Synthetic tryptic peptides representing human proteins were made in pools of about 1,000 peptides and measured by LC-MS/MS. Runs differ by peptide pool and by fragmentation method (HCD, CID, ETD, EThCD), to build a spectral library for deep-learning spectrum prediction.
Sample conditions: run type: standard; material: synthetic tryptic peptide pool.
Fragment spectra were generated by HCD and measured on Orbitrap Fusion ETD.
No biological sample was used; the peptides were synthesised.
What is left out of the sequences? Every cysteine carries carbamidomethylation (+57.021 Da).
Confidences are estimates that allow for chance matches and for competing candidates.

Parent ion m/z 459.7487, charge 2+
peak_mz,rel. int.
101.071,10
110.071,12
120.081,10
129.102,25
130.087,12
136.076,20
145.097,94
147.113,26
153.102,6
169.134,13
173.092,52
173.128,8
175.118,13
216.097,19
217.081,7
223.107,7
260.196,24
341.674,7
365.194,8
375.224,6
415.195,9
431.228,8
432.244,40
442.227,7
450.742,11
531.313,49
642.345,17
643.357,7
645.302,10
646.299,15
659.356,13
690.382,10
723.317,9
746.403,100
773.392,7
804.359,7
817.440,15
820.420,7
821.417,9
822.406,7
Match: TASQVGDLK
Posterior probability: 0.99
Modifications: none; Precursor mass error: +1.1 ppm; Backbone bonds with an ion: 7 of 8; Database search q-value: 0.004; Specificity: one end was not made by the enzyme
Assignments: 746.403 y7, 145.097 a2, 173.092 b2, 531.313 y5, 432.244 y4, 147.113 y1, 129.102 y1-H2O, 260.196 y2, 216.097 SQ internal, 642.345 y6-NH3, 817.440 y8, 130.087 y1-NH3, 450.742 prec-H2O 2+, 101.071 Imm-Q, 365.194 y7-NH3 2+, 643.357 y6-NH3 isotope, 375.224 y3